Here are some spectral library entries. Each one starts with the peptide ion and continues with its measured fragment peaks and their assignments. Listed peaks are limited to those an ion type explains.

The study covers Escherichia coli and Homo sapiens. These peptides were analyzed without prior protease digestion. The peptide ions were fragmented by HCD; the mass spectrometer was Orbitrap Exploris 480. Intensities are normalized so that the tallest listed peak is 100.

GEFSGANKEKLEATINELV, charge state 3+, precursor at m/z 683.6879
{118.086, 47} y1
{120.081, 100} imm(F)
{159.077, 27} a2
{187.071, 44} b2
{187.145, 15} int TI-CO
{197.129, 12} int TI-H2O
{207.113, 12} int FS-CO
{215.138, 19} int TI
{226.083, 30} int NE-H2O
{228.133, 17} int IN
{231.170, 36} y2
{235.108, 14} int FS
{243.136, 13} int LE
{244.092, 41} int NE
{334.138, 22} b3
{357.176, 16} int INE
{421.172, 15} b4
{549.232, 10} b6
{722.859, 31} b14-H2O++
{731.864, 33} b14++
{779.398, 21} b15-H2O++
{779.901, 24} b15-NH3++
{788.404, 24} b15++
{836.419, 10} b16-H2O++
{836.913, 21} b16-NH3++
{845.424, 54} b16++
{900.939, 13} b17-H2O++
{901.437, 20} b17-NH3++
{909.947, 67} b17++
{920.401, 21} b9
{1161.588, 14} b11
{1361.672, 13} b13
Est. probability: 0.99

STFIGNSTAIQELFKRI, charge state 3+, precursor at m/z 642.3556
{120.081, 100} imm(F)
{161.092, 18} a2
{171.077, 12} b2-H2O
{171.113, 5} int IG
{172.071, 5} int GN
{189.087, 20} b2
{221.129, 6} int TF-CO
{233.165, 33} int FI-CO
{249.124, 3} int TF
{259.104, 4} int GNS
{261.160, 6} int FI
{288.203, 9} y2
{318.145, 47} b3-H2O
{336.155, 11} b3
{416.298, 6} y3
{523.820, 4} y8++
{559.340, 5} y9++
{563.367, 12} y4
{609.867, 7} y10++
{653.380, 11} y11++
{676.456, 11} y5
{710.401, 9} y12++
{729.903, 6} y13-H2O++
{730.402, 11} y13-NH3++
{738.913, 70} y13++
{786.447, 2} y14-H2O++
{786.943, 4} y14-NH3++
{787.447, 5} y14-NH3++ isotope
{795.454, 25} y14++
{805.495, 18} y6
{868.989, 12} y15++
{915.544, 3} y7-H2O
{916.530, 6} y7-NH3
{933.552, 44} y7
{1046.637, 27} y8
{1117.672, 21} y9
{1218.725, 11} y10
{1305.748, 6} y11
{1476.818, 6} y13
Est. probability: 0.99

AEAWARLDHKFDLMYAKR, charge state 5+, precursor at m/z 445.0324
{120.081, 51} imm(F)
{136.076, 100} imm(Y)
{159.092, 20} imm(W)
{173.092, 52} a2
{175.119, 19} y1
{201.085, 21} b2
{303.214, 11} y2
{374.251, 40} y3
{436.901, 25} y10+++
{537.314, 66} y4
{588.651, 13} y14+++
{650.682, 12} y15+++
{668.350, 20} y5
Est. probability: 0.99

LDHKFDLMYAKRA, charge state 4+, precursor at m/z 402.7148
{110.071, 17} imm(H)
{120.081, 11} imm(F)
{136.076, 52} imm(Y)
{201.123, 23} a2
{225.098, 6} int DH-CO
{229.119, 8} b2
{246.156, 8} y2
{253.093, 29} int DH
{263.102, 4} int FD
{266.162, 5} int HK
{304.680, 13} y5++
{321.175, 4} b5++
{345.688, 7} y11++++
{357.226, 4} y3-NH3
{366.178, 3} b3
{370.200, 12} y6++
{374.251, 32} y3
{378.688, 8} b6++
{381.187, 6} int DHK
{398.207, 11} precursor-H2O++++
{426.742, 12} y7++
{435.231, 7} b7++
{445.288, 67} y4
{460.579, 30} y11+++
{484.258, 8} y8++
{498.923, 25} y12+++
{528.254, 10} int DHKF
{557.784, 10} y9++
{591.325, 5} y5-NH3
{608.352, 100} y5
{621.837, 19} y10++
{641.337, 5} b5
{738.358, 5} b6-H2O
{739.391, 30} y6
{756.367, 15} b6
{852.481, 4} y7
{967.506, 4} y8
Est. probability: 0.99

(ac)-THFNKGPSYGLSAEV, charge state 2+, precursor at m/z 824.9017
{110.071, 100} imm(H)
{120.081, 30} imm(F)
{131.082, 12} int SA-CO
{136.076, 45} imm(Y)
{155.082, 13} int GP
{159.076, 25} int SA
{171.113, 11} int GL
{173.093, 14} int AE-CO
{201.087, 29} int AE
{229.120, 53} y2-H2O
{247.130, 12} y2
{263.114, 26} b2-H2O
{281.125, 75} b2
{288.119, 20} int SAE
{428.193, 30} b3
{542.235, 28} b4
{557.263, 13} b10-H2O++
{566.266, 16} b10++
{622.806, 17} b11++
{652.323, 11} b5-H2O
{657.318, 29} b12-H2O++
{666.322, 20} b12++
{670.327, 22} b5
{692.837, 17} b13-H2O++
{701.845, 14} b13++
{727.356, 21} b6
{766.365, 19} b14++
{911.448, 17} b8
{1074.501, 22} b9
{1131.532, 16} b10
{1221.603, 12} y12
{1244.610, 27} b11
{1331.637, 11} b12
{1368.680, 19} y13
Est. probability: 0.99